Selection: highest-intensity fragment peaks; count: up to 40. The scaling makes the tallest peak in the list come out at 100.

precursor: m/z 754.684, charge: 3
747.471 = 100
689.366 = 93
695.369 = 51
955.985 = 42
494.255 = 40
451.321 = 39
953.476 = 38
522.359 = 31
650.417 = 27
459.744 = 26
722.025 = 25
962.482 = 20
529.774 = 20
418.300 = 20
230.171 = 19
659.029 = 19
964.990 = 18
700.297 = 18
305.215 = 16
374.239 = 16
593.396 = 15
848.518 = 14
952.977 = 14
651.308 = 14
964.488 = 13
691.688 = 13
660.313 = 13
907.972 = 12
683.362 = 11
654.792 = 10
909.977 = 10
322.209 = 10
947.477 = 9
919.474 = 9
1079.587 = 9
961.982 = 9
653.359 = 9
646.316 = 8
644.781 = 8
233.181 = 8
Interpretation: [TMTpro]-LC[Carbamidomethyl]S[Phospho]RDS[Phospho]AC[Carbamidomethyl]TPGAAK[TMTpro] [0.98]
Mods: a TMTpro tag on the N-terminus, carbamidomethylation on C2, phosphorylation on S3, phosphorylation on S6, carbamidomethylation on C8 and a TMTpro tag on K14
Formula: C74[13C]14H152N22[15N]4O34P2S2
Monoisotopic mass: 2261.0232 Da
Explained intensity: 38%
Bonds covered: 8 of 13
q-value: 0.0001
Protein match: Potassium/sodium hyperpolarization-activated cyclic nucleotide-gated channel 2 (Hcn2, O88703)
Protein positions: 62-75
Fragment annotation:
747.471 = 100 = y5
689.366 = 93 = ?
695.369 = 51 = ?
955.985 = 42 = ?
494.255 = 40 = ?
451.321 = 39 = y1
953.476 = 38 = ?
522.359 = 31 = y2
650.417 = 27 = y4
459.744 = 26 = b5-H3PO4++
722.025 = 25 = precursor-H3PO4+++
962.482 = 20 = ?
529.774 = 20 = ?
418.300 = 20 = b1
230.171 = 19 = ?
659.029 = 19 = ?
964.990 = 18 = ?
700.297 = 18 = ?
305.215 = 16 = whole tag
374.239 = 16 = y5++
593.396 = 15 = y3
848.518 = 14 = y6
952.977 = 14 = ?
651.308 = 14 = ?
964.488 = 13 = ?
691.688 = 13 = ?
660.313 = 13 = ?
907.972 = 12 = ?
683.362 = 11 = ?
654.792 = 10 = ?
909.977 = 10 = ?
322.209 = 10 = ?
947.477 = 9 = ?
919.474 = 9 = ?
1079.587 = 9 = y8
961.982 = 9 = ?
653.359 = 9 = ?
646.316 = 8 = ?
644.781 = 8 = ?
233.181 = 8 = ?

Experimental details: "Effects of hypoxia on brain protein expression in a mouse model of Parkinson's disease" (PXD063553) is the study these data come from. Sample origin: Mus musculus. Recorded for this sample: strain: C57BL/6J; material: substantia nigra; extract: phosphopeptide enrichment (Fe-NTA); method: TMTpro multiplex, Orbitrap LC-MS/MS; mixed conditions: alpha-synuclein monomer or preformed fibril injection, normoxia (21% oxygen) or hypoxia (11% oxygen). Protease: trypsin. Fragmentation = HCD.